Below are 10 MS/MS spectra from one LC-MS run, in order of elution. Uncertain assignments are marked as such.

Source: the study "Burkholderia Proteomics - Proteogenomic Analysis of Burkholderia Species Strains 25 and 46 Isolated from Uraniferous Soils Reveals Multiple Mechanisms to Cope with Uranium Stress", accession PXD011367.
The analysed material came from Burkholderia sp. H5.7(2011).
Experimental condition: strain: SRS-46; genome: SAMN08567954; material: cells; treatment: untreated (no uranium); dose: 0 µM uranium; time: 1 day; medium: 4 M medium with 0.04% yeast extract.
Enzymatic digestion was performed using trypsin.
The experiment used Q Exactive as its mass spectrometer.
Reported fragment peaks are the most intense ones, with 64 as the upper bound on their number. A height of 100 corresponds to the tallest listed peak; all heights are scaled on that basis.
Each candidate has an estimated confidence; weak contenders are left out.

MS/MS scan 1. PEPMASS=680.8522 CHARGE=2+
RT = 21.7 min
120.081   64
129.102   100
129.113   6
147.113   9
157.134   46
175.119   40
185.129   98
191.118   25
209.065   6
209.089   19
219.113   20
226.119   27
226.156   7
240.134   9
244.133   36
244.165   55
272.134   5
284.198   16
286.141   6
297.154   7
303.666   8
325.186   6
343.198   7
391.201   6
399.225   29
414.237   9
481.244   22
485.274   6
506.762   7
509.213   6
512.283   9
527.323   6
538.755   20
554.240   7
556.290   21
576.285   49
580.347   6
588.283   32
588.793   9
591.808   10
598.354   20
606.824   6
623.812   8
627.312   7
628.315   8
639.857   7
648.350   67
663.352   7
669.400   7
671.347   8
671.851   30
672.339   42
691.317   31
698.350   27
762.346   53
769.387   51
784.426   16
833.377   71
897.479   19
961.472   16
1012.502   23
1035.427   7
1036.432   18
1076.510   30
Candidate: LAVDKAADANM(ox)PK as its M+1 isotope [secure]
Assigned peaks: {"147.113": "y1", "244.165": "y2", "391.201": "y3", "576.285": "y5", "691.317": "y6", "762.346": "y7", "833.377": "y8", "961.472": "y9", "481.244": "y9++", "1076.510": "y10", "538.755": "y10++", "588.283": "y11++", "623.812": "y12++", "185.129": "b2", "284.198": "b3", "399.225": "b4", "527.323": "b5", "598.354": "b6", "669.400": "b7", "784.426": "b8", "129.102": "y1-H2O", "226.156": "y2-H2O", "512.283": "y5-CH4SO", "627.312": "y6-CH4SO", "698.350": "y7-CH4SO", "769.387": "y8-CH4SO", "897.479": "y9-CH4SO", "1012.502": "y10-CH4SO", "556.290": "y11-CH4SO++", "591.808": "y12-CH4SO++", "580.347": "b6-H2O", "157.134": "a2", "648.350": "precursor-CH4SO++", "671.347": "precursor-H2O++", "286.141": "int(AVD)", "343.198": "int(VDK)", "414.237": "int(AVDK)", "628.315": "y6-CH4SO isotope", "671.851": "precursor-H2O++ isotope"}

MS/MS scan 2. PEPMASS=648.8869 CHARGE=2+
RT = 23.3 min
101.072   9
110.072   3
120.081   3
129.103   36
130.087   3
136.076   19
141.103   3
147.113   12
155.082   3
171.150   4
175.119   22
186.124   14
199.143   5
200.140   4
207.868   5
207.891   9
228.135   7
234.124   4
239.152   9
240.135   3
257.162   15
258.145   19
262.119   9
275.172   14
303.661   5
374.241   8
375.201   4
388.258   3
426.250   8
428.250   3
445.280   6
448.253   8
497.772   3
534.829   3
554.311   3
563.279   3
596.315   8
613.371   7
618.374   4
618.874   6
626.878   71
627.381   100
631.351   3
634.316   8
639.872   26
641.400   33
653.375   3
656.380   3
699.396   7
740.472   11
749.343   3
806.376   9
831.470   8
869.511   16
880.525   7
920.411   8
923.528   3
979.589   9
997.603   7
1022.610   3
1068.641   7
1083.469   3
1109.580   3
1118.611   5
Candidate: (carb)-GKAKEVPVAVQK [uncertain]; alternatively GKAK(carb)EVPVAVQK [outside chance]; alternatively GK(carb)AKEVPVAVQK [outside chance]
The fragments leave the site open.
Assigned peaks for the first candidate: {"147.113": "y1", "275.172": "y2", "374.241": "y3", "445.280": "y4", "641.400": "y6", "740.472": "y7", "869.511": "y8", "997.603": "y9", "1068.641": "y10", "534.829": "y10++", "656.380": "b6", "923.528": "b9", "1022.610": "b10", "129.103": "y1-H2O", "130.087": "y1-NH3", "257.162": "y2-H2O", "258.145": "y2-NH3", "428.250": "y4-NH3", "426.250": "y8-H2O++", "979.589": "y9-H2O", "639.872": "precursor-H2O++", "101.072": "immonium Q"}

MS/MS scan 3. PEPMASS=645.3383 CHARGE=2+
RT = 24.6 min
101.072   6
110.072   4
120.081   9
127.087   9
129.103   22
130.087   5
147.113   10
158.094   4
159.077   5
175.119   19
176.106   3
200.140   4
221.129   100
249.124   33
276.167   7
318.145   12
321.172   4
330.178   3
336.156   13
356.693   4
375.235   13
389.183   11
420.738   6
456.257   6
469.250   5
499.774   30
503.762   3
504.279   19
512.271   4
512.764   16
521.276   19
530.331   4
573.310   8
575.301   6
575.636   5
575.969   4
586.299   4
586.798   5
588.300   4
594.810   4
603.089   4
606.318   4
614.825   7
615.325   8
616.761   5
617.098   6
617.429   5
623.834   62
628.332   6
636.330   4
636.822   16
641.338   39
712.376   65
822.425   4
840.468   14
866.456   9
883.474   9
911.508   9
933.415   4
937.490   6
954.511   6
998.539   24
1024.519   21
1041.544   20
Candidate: TFSAK(carb)AHEVTR [probable]
Assigned peaks: {"175.119": "y1", "276.167": "y2", "375.235": "y3", "504.279": "y4", "641.338": "y5", "321.172": "y5++", "712.376": "y6", "356.693": "y6++", "883.474": "y7", "954.511": "y8", "1041.544": "y9", "521.276": "y9++", "594.810": "y10++", "249.124": "b2", "336.156": "b3", "158.094": "y1-NH3", "866.456": "y7-NH3", "937.490": "y8-NH3", "469.250": "y8-NH3++", "1024.519": "y9-NH3", "512.271": "y9-H2O++", "512.764": "y9-NH3++", "586.299": "y10-NH3++", "318.145": "b3-H2O", "389.183": "b4-H2O", "221.129": "a2", "636.330": "precursor-H2O++", "636.822": "precursor-NH3++", "159.077": "int(SA)", "330.178": "int(SAK(carb))", "110.072": "immonium H", "120.081": "immonium F", "586.798": "y10-NH3++ isotope"}

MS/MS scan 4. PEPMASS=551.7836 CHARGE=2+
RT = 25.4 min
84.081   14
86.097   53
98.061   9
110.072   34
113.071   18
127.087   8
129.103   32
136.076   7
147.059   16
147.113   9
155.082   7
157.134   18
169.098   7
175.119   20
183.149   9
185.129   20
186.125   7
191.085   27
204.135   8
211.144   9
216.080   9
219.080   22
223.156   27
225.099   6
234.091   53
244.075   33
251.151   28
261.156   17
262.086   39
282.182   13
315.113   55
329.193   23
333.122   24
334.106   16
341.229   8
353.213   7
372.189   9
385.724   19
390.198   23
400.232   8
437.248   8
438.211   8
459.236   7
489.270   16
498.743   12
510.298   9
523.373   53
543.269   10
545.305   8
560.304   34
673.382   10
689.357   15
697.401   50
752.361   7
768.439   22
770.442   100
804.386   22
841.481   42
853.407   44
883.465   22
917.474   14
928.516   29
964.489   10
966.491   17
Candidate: (carb)-MSAPIAVEGGK [probable]
Assigned peaks: {"147.113": "y1", "204.135": "y2", "261.156": "y3", "390.198": "y4", "489.270": "y5", "560.304": "y6", "673.382": "y7", "770.442": "y8", "385.724": "y8++", "841.481": "y9", "928.516": "y10", "262.086": "b2", "333.122": "b3", "129.103": "y1-H2O", "186.125": "y2-H2O", "372.189": "y4-H2O", "244.075": "b2-H2O", "315.113": "b3-H2O", "147.059": "a1", "234.091": "a2", "157.134": "int(IA-CO)", "169.098": "int(AP)", "183.149": "int(PI-CO)", "185.129": "int(IA)", "211.144": "int(PI)", "282.182": "int(API)", "84.081": "immonium K-NH3", "86.097": "immonium L/I"}

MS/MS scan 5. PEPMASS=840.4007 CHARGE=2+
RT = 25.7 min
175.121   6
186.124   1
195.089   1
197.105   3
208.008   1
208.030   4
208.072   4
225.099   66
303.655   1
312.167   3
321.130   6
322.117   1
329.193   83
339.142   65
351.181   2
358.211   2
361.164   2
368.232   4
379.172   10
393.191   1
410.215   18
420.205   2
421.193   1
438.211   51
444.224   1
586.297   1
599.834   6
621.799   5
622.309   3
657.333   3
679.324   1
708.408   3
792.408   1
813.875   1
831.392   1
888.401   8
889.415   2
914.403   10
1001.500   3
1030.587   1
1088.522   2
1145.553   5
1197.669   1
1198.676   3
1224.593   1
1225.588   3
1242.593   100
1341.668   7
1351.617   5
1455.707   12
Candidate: SHNVPGSIGM(cam)AQDPGR [favoured]
Assigned peaks: {"175.121": "y1", "329.193": "y3", "444.224": "y4", "831.392": "y7", "888.401": "y8", "1001.500": "y9", "1088.522": "y10", "1145.553": "y11", "1242.593": "y12", "621.799": "y12++", "1341.668": "y13", "1455.707": "y14", "225.099": "b2", "339.142": "b3", "438.211": "b4", "679.324": "b7", "792.408": "b8", "1351.617": "b13", "312.167": "y3-NH3", "1224.593": "y12-H2O", "1225.588": "y12-NH3", "321.130": "b3-H2O", "322.117": "b3-NH3", "420.205": "b4-H2O", "421.193": "b4-NH3", "197.105": "a2", "410.215": "a4", "351.181": "int(HNV)"}

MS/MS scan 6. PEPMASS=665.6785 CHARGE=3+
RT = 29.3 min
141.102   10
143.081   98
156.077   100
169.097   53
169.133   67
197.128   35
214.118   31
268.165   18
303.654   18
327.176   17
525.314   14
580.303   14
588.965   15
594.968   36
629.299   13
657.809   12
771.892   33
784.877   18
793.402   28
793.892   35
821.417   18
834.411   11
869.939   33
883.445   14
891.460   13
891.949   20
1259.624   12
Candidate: AAAPVAETAKDAGSTEVVK(carb)H [uncertain]
Assigned peaks: {"156.077": "y1", "327.176": "y2", "525.314": "y4", "891.460": "y17++", "143.081": "b2", "214.118": "b3", "784.877": "y15-NH3++", "834.411": "y16-NH3++", "141.102": "int(AP-CO)", "169.097": "int(AP)", "169.133": "int(PV-CO)", "197.128": "int(PV)", "268.165": "int(APV)"}

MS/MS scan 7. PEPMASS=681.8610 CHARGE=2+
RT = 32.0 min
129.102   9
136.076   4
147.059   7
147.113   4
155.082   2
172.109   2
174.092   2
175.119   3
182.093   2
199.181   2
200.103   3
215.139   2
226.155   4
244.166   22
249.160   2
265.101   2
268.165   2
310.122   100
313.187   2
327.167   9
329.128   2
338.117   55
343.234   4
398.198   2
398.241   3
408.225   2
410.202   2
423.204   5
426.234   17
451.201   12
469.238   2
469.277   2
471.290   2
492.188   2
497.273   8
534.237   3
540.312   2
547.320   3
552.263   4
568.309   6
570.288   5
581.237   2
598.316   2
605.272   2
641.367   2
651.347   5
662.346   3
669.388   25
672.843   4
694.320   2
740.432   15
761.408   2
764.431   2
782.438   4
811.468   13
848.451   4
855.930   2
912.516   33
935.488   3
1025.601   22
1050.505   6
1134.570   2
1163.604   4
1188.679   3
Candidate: (carb)-MYITAAPTGAVPK [probable]
Assigned peaks: {"147.113": "y1", "244.166": "y2", "343.234": "y3", "471.290": "y5", "669.388": "y7", "740.432": "y8", "811.468": "y9", "912.516": "y10", "1025.601": "y11", "338.117": "b2", "451.201": "b3", "694.320": "b6", "129.102": "y1-H2O", "226.155": "y2-H2O", "534.237": "b4-H2O", "605.272": "b5-H2O", "147.059": "a1", "310.122": "a2", "423.204": "a3", "215.139": "int(IT)", "268.165": "int(AVP)", "327.167": "int(APTG)", "426.234": "int(PTGAV)", "136.076": "immonium Y"}

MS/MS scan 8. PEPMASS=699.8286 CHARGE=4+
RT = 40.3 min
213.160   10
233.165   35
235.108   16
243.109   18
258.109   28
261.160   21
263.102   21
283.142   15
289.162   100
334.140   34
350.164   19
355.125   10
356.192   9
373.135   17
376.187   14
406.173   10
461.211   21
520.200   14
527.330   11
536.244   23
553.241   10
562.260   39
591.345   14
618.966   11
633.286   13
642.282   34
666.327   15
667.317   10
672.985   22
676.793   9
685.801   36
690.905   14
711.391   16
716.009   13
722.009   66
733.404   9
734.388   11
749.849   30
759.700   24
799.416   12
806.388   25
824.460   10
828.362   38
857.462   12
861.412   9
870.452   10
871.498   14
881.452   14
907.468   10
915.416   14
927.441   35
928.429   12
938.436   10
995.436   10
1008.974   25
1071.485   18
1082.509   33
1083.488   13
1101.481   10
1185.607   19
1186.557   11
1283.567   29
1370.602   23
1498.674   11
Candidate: no peptide assigned

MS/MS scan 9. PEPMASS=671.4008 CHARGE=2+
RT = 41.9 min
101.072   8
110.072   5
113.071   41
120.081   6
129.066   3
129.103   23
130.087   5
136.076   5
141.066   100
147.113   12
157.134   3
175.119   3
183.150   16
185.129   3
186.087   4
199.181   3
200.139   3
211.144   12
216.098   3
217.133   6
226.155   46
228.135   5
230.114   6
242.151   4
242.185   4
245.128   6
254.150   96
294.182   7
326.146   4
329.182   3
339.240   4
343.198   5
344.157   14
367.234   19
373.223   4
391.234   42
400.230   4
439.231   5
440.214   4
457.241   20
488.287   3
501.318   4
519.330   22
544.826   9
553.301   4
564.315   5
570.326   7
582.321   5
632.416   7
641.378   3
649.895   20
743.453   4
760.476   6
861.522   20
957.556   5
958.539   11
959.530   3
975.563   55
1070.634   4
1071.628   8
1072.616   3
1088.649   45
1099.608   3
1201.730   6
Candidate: (carb)-PIINTQIKPFK [favoured]
Assigned peaks: {"147.113": "y1", "294.182": "y2", "391.234": "y3", "519.330": "y4", "632.416": "y5", "760.476": "y6", "861.522": "y7", "975.563": "y8", "488.287": "y8++", "1088.649": "y9", "544.826": "y9++", "1201.730": "y10", "141.066": "b1", "254.150": "b2", "367.234": "b3", "582.321": "b5", "129.103": "y1-H2O", "130.087": "y1-NH3", "373.223": "y3-H2O", "501.318": "y4-H2O", "743.453": "y6-NH3", "957.556": "y8-H2O", "958.539": "y8-NH3", "1070.634": "y9-H2O", "1071.628": "y9-NH3", "564.315": "b5-H2O", "113.071": "a1", "226.155": "a2", "339.240": "a3", "200.139": "int(IN-CO)", "216.098": "int(NT)", "217.133": "int(PF-CO)", "228.135": "int(IN)", "230.114": "int(TQ)", "242.151": "int(QI)", "242.185": "int(IK)", "245.128": "int(PF)", "326.146": "int(NTQ-H2O)", "329.182": "int(INT)", "343.198": "int(TQI)", "344.157": "int(NTQ)", "457.241": "int(INTQ)", "101.072": "immonium Q", "120.081": "immonium F"}

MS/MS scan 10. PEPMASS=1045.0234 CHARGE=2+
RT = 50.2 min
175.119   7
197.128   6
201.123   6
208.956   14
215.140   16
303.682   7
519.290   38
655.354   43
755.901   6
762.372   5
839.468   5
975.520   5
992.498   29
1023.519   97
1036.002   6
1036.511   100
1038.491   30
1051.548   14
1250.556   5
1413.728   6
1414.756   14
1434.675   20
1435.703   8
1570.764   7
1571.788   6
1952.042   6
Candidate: (carb)-GLRLGDIAPDFEQDSSLGR [outside chance]
Assigned peaks: {"175.119": "y1", "519.290": "y5", "762.372": "y7", "1038.491": "y9", "1250.556": "y11", "1434.675": "y13", "655.354": "b6", "839.468": "b8", "1051.548": "b10", "1570.764": "b14", "1036.002": "precursor-H2O++", "1036.511": "precursor-NH3++", "201.123": "int(SL)"}